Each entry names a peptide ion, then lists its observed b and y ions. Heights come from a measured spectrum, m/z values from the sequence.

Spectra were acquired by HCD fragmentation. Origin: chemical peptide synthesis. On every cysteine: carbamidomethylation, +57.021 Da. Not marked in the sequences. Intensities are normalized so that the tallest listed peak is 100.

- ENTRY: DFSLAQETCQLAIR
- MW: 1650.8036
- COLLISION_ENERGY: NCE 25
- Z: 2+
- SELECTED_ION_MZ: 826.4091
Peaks
> 175.119, 34 [y1]
> 263.103, 23 [b2]
> 288.203, 24 [y2]
> 350.135, 47 [b3]
> 359.240, 43 [y3]
> 431.234, 1 [y7 2+]
> 463.219, 18 [b4]
> 472.324, 16 [y4]
> 495.755, 1 [y8 2+]
> 534.256, 32 [b5]
> 559.785, 10 [y9 2+]
> 595.303, 11 [y10 2+]
> 600.383, 13 [y5]
> 651.845, 12 [y11 2+]
> 662.314, 9 [b6]
> 695.361, 13 [y12 2+]
> 760.413, 31 [y6]
> 768.896, 1 [y13 2+]
> 791.357, 13 [b7]
> 861.461, 63 [y7]
> 892.405, 5 [b8]
> 990.504, 72 [y8]
> 1052.435, 1 [b9]
> 1118.562, 100 [y9]
> 1180.494, 3 [b10]
> 1189.599, 87 [y10]
> 1293.578, 7 [b11]
> 1302.683, 10 [y11]
> 1364.615, 4 [b12]
> 1389.715, 8 [y12]
> 1477.699, 2 [b13]
//

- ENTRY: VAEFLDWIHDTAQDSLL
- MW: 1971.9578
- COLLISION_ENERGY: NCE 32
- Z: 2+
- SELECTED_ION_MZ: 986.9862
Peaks
> 132.102, 3 [y1]
> 171.113, 100 [b2]
> 245.186, 37 [y2]
> 300.155, 76 [b3]
> 447.224, 28 [b4]
> 560.308, 18 [b5]
> 675.335, 23 [b6]
> 821.381, 13 [b14 2+]
> 861.414, 17 [b7]
> 921.439, 41 [b16 2+]
> 974.498, 12 [b8]
> 999.474, 18 [y9]
> 1111.557, 15 [b9]
> 1226.584, 11 [b10]
> 1327.632, 20 [b11]
> 1398.669, 22 [b12]
> 1413.664, 9 [y12]
> 1526.727, 15 [b13]
> 1526.749, 15 [y13]
> 1641.754, 11 [b14]
//

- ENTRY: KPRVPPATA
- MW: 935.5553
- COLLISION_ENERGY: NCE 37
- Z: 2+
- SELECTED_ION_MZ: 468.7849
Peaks
> 191.103, 72 [y2]
> 289.692, 55 [b5 2+]
> 338.219, 38 [b6 2+]
> 373.737, 27 [b7 2+]
> 424.261, 14 [b8 2+]
> 456.245, 19 [y5]
> 481.325, 18 [b4]
> 746.467, 100 [b7]
> 808.468, 54 [y8]
//

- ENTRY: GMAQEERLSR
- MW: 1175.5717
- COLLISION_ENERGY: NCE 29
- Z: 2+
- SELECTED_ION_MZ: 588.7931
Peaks
> 175.119, 100 [y1]
> 189.069, 37 [b2]
> 260.106, 15 [b3]
> 330.693, 45 [y5 2+]
> 375.235, 14 [y3]
> 388.165, 6 [b4]
> 459.244, 8 [y7 2+]
> 494.762, 22 [y8 2+]
> 517.208, 6 [b5]
> 531.336, 19 [y4]
> 560.282, 5 [y9 2+]
> 660.379, 5 [y5]
> 802.351, 14 [b7]
> 1002.467, 51 [b9]
//

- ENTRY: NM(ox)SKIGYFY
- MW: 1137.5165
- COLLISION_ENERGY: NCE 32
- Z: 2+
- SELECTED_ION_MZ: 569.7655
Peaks
> 182.081, 100 [y1]
> 262.086, 33 [b2]
> 329.150, 52 [y2]
> 349.118, 5 [b3]
> 405.694, 1 [b7 2+]
> 477.213, 3 [b4]
> 479.229, 1 [b8 2+]
> 492.213, 1 [y3]
> 512.744, 1 [y8 2+]
> 590.297, 4 [b5]
> 647.318, 5 [b6]
> 662.318, 2 [y5]
> 790.413, 5 [y6]
> 810.381, 11 [b7]
> 877.445, 17 [y7]
> 957.450, 2 [b8]
> 1024.481, 1 [y8]
//

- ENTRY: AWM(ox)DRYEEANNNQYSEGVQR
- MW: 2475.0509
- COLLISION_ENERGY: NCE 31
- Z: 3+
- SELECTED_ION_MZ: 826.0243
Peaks
> 175.119, 20 [y1]
> 258.124, 16 [b2]
> 303.178, 19 [y2]
> 402.246, 6 [y3]
> 459.267, 53 [y4]
> 549.221, 8 [b8 2+]
> 584.740, 3 [b9 2+]
> 588.310, 27 [y5]
> 641.761, 4 [b10 2+]
> 675.342, 99 [y6]
> 698.783, 4 [b11 2+]
> 755.804, 6 [b12 2+]
> 819.834, 4 [b13 2+]
> 838.405, 100 [y7]
> 966.464, 24 [y8]
> 968.393, 18 [b7]
> 1080.507, 17 [y9]
> 1097.436, 20 [b8]
> 1109.974, 4 [y18 2+]
> 1168.473, 20 [b9]
> 1194.550, 7 [y10]
> 1282.516, 13 [b10]
> 1308.593, 3 [y11]
> 1396.559, 4 [b11]
> 1510.602, 4 [b12]
//